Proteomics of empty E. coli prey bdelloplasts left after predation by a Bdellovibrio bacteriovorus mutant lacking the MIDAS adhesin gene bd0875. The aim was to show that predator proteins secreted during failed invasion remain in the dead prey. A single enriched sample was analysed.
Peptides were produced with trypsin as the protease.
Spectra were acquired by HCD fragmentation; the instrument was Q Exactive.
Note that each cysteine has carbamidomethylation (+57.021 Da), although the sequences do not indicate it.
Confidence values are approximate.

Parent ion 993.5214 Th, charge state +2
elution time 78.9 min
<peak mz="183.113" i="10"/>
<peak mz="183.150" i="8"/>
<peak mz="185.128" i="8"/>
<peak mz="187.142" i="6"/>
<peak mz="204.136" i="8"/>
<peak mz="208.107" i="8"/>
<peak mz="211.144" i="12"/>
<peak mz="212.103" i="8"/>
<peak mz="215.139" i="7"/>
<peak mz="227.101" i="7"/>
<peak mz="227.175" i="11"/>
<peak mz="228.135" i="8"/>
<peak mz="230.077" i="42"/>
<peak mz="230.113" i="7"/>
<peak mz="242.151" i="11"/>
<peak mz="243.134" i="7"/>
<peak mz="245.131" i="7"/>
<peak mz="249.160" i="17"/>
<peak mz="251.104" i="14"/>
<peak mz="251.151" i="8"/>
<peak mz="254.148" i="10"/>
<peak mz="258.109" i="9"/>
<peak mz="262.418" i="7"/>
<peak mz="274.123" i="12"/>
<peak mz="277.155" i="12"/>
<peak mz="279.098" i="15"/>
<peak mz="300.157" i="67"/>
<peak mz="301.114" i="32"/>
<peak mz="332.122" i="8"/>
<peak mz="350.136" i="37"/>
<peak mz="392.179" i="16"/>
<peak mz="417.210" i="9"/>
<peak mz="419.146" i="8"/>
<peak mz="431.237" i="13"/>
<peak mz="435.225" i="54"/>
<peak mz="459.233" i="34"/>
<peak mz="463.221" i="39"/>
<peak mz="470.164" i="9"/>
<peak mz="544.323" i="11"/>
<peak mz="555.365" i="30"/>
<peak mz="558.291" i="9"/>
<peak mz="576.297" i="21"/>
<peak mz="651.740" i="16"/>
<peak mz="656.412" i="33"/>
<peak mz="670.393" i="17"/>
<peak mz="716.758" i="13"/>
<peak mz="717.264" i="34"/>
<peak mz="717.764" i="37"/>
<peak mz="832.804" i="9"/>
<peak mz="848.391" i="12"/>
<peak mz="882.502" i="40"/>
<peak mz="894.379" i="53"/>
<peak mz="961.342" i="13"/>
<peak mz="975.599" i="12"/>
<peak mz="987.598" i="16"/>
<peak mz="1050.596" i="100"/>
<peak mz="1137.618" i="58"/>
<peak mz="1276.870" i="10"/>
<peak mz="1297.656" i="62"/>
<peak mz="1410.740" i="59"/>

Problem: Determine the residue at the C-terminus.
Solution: Arginine (R)

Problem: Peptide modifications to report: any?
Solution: No, there is none to report.

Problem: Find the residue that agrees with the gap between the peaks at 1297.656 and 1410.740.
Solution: A difference of 113.084 is observed; it matches leucine or isoleucine (L/I), residue mass 113.084.

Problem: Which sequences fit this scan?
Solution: LADYIICSPAPETPLLGR [0.99]

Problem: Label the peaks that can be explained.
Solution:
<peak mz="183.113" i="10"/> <n/a>
<peak mz="183.150" i="8"/> <internal-PL-CO>
<peak mz="185.128" i="8"/> <b2>
<peak mz="187.142" i="6"/> <n/a>
<peak mz="204.136" i="8"/> <n/a>
<peak mz="208.107" i="8"/> <n/a>
<peak mz="211.144" i="12"/> <internal-PL>
<peak mz="212.103" i="8"/> <n/a>
<peak mz="215.139" i="7"/> <n/a>
<peak mz="227.101" i="7"/> <internal-PE>
<peak mz="227.175" i="11"/> <internal-II>
<peak mz="228.135" i="8"/> <n/a>
<peak mz="230.077" i="42"/> <n/a>
<peak mz="230.113" i="7"/> <n/a>
<peak mz="242.151" i="11"/> <n/a>
<peak mz="243.134" i="7"/> <n/a>
<peak mz="245.131" i="7"/> <n/a>
<peak mz="249.160" i="17"/> <internal-YI-CO>
<peak mz="251.104" i="14"/> <internal-DY-CO>
<peak mz="251.151" i="8"/> <n/a>
<peak mz="254.148" i="10"/> <n/a>
<peak mz="258.109" i="9"/> <n/a>
<peak mz="262.418" i="7"/> <n/a>
<peak mz="274.123" i="12"/> <internal-IC>
<peak mz="277.155" i="12"/> <internal-YI>
<peak mz="279.098" i="15"/> <internal-DY>
<peak mz="300.157" i="67"/> <b3>
<peak mz="301.114" i="32"/> <n/a>
<peak mz="332.122" i="8"/> <n/a>
<peak mz="350.136" i="37"/> <internal-ADY>
<peak mz="392.179" i="16"/> <internal-DYI>
<peak mz="417.210" i="9"/> <n/a>
<peak mz="419.146" i="8"/> <n/a>
<peak mz="431.237" i="13"/> <n/a>
<peak mz="435.225" i="54"/> <a4>
<peak mz="459.233" i="34"/> <n/a>
<peak mz="463.221" i="39"/> <b4>
<peak mz="470.164" i="9"/> <n/a>
<peak mz="544.323" i="11"/> <n/a>
<peak mz="555.365" i="30"/> <y5>
<peak mz="558.291" i="9"/> <b5-H2O>
<peak mz="576.297" i="21"/> <b5>
<peak mz="651.740" i="16"/> <n/a>
<peak mz="656.412" i="33"/> <y6>
<peak mz="670.393" i="17"/> <n/a>
<peak mz="716.758" i="13"/> <n/a>
<peak mz="717.264" i="34"/> <n/a>
<peak mz="717.764" i="37"/> <n/a>
<peak mz="832.804" i="9"/> <n/a>
<peak mz="848.391" i="12"/> <n/a>
<peak mz="882.502" i="40"/> <y8>
<peak mz="894.379" i="53"/> <n/a>
<peak mz="961.342" i="13"/> <n/a>
<peak mz="975.599" i="12"/> <n/a>
<peak mz="987.598" i="16"/> <n/a>
<peak mz="1050.596" i="100"/> <y10>
<peak mz="1137.618" i="58"/> <y11>
<peak mz="1276.870" i="10"/> <n/a>
<peak mz="1297.656" i="62"/> <y12>
<peak mz="1410.740" i="59"/> <y13>

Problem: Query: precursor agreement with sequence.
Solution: That is an error of -0.5 ppm, since the calculated m/z is 993.5219.

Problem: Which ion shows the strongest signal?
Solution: That's y10 at m/z 1050.596, in other words the last 10 residues (PAPETPLLGR), charge 1+.